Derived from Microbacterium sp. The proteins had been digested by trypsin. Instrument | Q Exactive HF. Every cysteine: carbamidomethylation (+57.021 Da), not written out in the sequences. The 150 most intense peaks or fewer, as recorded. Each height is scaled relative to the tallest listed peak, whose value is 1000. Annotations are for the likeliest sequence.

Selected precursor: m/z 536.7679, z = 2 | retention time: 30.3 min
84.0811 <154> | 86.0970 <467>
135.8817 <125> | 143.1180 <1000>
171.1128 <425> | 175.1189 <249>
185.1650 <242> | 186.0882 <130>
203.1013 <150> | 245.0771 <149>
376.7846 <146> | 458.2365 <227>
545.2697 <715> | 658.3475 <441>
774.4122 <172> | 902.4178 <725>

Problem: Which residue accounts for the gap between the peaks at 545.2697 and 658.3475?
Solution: For a gap of 113.0778, the match is leucine or isoleucine (L/I), with residue mass 113.0841.

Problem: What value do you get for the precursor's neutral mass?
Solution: Take the m/z, subtract 1.00728, multiply what remains by 2, and you get 1071.521 Da.

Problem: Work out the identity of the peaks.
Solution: 175.12 (y1 +R) | 458.24 (y4 +PGE) | 545.27 (y5 +S) | 658.35 (y6 +L) | 902.42 (y8 +DE) | 171.11 (b2 +AV) | 143.12 (a2) | 245.08 (DE internal) | 86.10 (imm(L/I))

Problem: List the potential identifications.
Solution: AVDELSPGER
Confidence: high, 99%